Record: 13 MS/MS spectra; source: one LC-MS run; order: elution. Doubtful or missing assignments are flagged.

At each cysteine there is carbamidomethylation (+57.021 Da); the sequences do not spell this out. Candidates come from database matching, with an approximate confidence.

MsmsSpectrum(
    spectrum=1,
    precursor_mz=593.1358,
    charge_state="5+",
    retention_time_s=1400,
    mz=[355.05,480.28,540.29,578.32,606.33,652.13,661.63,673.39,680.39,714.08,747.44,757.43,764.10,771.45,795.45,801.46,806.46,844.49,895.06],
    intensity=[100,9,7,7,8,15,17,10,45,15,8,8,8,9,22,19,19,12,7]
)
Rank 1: unknown

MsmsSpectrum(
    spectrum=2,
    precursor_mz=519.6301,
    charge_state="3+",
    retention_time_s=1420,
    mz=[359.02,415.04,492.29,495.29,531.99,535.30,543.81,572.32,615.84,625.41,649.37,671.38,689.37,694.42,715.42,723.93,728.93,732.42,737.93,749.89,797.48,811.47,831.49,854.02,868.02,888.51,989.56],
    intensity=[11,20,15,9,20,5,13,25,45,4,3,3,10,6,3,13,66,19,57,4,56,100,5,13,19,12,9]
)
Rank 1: no peptide assigned

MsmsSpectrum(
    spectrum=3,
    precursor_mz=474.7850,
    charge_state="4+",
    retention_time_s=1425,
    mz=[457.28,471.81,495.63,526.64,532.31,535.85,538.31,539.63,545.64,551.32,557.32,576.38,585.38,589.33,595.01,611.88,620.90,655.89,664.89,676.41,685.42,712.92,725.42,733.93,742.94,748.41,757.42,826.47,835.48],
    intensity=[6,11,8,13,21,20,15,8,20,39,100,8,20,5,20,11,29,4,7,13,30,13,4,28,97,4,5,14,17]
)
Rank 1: IIGQDEAVKAISRAIRR
Posterior probability: 0.99
Elemental formula: C81H146N28O24 | Monoisotopic mass: 1895.1065 Da | Stretches of unproven order: A10-R17
Labelled peaks:
471.81: y8++
535.85: y9++
585.38: y10++
620.90: y11++
685.42: y12++
457.28: y12+++
742.94: y13++
495.63: y13+++
538.31: y14+++
835.48: y15++
557.32: y15+++
595.01: y16+++
576.38: y10-H2O++
733.93: y13-H2O++
826.47: y15-H2O++

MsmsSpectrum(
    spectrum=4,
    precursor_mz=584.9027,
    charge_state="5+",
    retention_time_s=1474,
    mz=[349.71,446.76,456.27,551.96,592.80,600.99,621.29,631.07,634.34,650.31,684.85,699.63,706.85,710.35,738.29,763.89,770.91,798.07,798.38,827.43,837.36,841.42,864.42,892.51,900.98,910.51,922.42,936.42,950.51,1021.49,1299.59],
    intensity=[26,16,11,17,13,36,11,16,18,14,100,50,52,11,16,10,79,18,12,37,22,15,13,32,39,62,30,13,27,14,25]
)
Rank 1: ALSEKYDDVVFLKLDCNPDNRPLAK
Posterior probability: 0.90
Elemental formula: C129H206N34O41S | Monoisotopic mass: 2919.4800 Da | Stretches of unproven order: A1-K5, Y6-D8, C16-N17, P18-D19, N20-K25
Labelled peaks:
349.71: y6++
910.51: y8+
592.80: y10++
1299.59: y11+
650.31: y11++
706.85: y12++
770.91: y13++
827.43: y14++
551.96: y14+++
900.98: y15++
600.99: y15+++
950.51: y16++
798.07: y20+++
922.42: b8+
1021.49: b9+
892.51: y8-H2O+
446.76: y8-H2O++

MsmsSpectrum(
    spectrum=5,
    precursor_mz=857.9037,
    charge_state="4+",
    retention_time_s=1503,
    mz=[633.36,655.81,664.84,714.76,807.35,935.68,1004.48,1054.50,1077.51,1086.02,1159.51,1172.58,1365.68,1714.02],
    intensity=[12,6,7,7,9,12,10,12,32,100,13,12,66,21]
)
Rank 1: MVGENNEVTANVGGGSSSNKMPTLEEYGTNLTK
Posterior probability: 0.60
Labelled peaks:
633.36: y6+
1054.50: y9+
1365.68: y12+
1086.02: y21++
1159.51: b11+
1077.51: y21-NH3++

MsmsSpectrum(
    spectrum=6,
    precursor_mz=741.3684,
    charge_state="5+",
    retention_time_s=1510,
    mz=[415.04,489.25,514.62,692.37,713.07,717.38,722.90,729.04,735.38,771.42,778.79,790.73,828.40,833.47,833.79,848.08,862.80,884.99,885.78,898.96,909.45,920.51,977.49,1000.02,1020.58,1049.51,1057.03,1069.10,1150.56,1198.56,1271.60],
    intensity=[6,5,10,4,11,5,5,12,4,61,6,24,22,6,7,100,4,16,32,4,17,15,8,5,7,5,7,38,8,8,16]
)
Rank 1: none found

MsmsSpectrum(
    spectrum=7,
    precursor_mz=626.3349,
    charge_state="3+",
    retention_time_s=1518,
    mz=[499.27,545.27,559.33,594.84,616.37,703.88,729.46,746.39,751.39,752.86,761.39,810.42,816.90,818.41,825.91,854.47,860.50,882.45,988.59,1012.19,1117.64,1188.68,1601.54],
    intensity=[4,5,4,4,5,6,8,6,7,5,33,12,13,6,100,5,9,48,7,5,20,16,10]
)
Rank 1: LLEDSMAEKMLAREIK
Posterior probability: 0.99
Elemental formula: C80H141N21O26S2 | Monoisotopic mass: 1875.9798 Da | Stretches of unproven order: S5-M6, A12-K16
Labelled peaks:
616.37: y5+
729.46: y6+
860.50: y7+
988.59: y8+
1117.64: y9+
559.33: y9++
1188.68: y10+
594.84: y10++
703.88: y12++
761.39: y13++
825.91: y14++
882.45: y15++
816.90: y14-H2O++

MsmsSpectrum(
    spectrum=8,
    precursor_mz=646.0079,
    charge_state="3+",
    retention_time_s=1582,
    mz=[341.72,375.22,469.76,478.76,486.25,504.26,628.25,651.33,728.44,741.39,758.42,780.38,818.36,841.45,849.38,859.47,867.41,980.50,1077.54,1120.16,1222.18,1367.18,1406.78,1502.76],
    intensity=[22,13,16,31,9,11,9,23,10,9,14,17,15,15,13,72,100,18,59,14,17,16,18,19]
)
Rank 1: KGLKEAMTPLSEFEDKL
Posterior probability: 0.99
Elemental formula: C86H142N20O28S | Monoisotopic mass: 1935.0023 Da | Stretches of unproven order: K1-M7, D15-L17
Labelled peaks:
375.22: y3+
504.26: y4+
651.33: y5+
780.38: y6+
867.41: y7+
980.50: y8+
1077.54: y9+
758.42: b7+
859.47: b8+
478.76: b9++
486.25: y4-H2O+
849.38: y7-H2O+
741.39: b7-NH3+
841.45: b8-H2O+
469.76: b9-H2O++

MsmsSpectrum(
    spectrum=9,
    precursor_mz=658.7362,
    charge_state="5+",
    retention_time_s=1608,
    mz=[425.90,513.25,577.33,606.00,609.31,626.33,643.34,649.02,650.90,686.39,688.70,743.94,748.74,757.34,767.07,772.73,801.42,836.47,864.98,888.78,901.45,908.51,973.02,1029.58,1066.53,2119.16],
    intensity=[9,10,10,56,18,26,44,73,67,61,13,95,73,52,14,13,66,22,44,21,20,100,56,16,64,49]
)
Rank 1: MGINPIMMSAGELESGNAGEPAKLIRQRYR
Posterior probability: 0.90
Elemental formula: C139H233N43O43S3 | Monoisotopic mass: 3288.6530 Da | Stretches of unproven order: M1-P5, S9-A10, G11-L13, N17-A18, G19-E20, P21-R30
Labelled peaks:
650.90: y10++
743.94: y12++
836.47: y14++
864.98: y15++
908.51: y16++
606.00: y16+++
973.02: y17++
649.02: y17+++
748.74: y20+++
801.42: y22+++
888.78: y24+++
513.25: b5+
626.33: b6+
609.31: b6-NH3+

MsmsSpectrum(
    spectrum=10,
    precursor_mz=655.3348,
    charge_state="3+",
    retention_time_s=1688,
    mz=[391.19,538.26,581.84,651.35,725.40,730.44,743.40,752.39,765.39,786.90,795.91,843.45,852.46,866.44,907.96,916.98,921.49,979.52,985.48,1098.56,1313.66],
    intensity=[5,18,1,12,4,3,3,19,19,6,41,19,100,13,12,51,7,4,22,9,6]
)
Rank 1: MELSPRAAELTNLFESR
Posterior probability: 0.99
Elemental formula: C84H138N24O28S | Monoisotopic mass: 1962.9833 Da | Stretches of unproven order: P5-E9, E15-R17
Labelled peaks:
391.19: y3+
538.26: y4+
651.35: y5+
765.39: y6+
866.44: y7+
979.52: y8+
752.39: y13++
795.91: y14++
852.46: y15++
916.98: y16++
985.48: b9+
1098.56: b10+
1313.66: b12+
743.40: y13-H2O++
786.90: y14-H2O++
843.45: y15-H2O++
907.96: y16-H2O++

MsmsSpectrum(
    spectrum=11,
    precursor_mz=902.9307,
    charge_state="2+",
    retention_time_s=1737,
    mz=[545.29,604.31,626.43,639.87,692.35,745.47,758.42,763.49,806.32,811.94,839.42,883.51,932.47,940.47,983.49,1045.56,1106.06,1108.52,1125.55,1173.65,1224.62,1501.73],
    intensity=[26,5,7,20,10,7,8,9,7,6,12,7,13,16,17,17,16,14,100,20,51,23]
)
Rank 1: AMTGGYVGQTFFPRCI
Posterior probability: 0.90
Elemental formula: C81H121N21O22S2 | Monoisotopic mass: 1803.8436 Da | Stretches of unproven order: A1-T3, G4-Y6, G8-Q9, P13-I16
Labelled peaks:
545.29: y4+
692.35: y5+
839.42: y6+
940.47: y7+
1125.55: y9+
1224.62: y10+
1501.73: y13+
1108.52: y9-NH3+

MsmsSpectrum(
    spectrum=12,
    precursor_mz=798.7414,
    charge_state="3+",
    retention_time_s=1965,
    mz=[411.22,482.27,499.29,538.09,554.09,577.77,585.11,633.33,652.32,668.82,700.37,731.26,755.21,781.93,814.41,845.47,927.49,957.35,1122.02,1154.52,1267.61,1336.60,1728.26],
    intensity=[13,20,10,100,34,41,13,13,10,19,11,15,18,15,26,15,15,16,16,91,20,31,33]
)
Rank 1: IMNVGHETSNALSLINAFAKTY
Posterior probability: 0.90
Elemental formula: C106H168N28O33S | Monoisotopic mass: 2393.2049 Da | Stretches of unproven order: I1-H6, E7-A11, S13-L14, A17-F18, K20-Y22
Labelled peaks:
411.22: y3+
482.27: y4+
700.37: y6+
814.41: y7+
927.49: y8+
652.32: b6+
1154.52: b11+
577.77: b11++
1267.61: b12+
668.82: b13-H2O++

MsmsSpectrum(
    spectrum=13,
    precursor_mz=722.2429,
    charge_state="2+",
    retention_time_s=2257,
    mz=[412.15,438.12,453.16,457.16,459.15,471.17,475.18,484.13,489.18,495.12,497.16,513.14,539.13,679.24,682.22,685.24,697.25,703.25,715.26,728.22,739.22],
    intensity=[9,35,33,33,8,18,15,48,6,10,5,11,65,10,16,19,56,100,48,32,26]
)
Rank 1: no reliable match

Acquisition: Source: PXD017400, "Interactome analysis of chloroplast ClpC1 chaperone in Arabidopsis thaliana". The material is from Arabidopsis thaliana. Conditions of this sample: material: rosette leaf, StrepTactin affinity eluate. For digestion, trypsin was used. The instrument in this experiment was Q Exactive.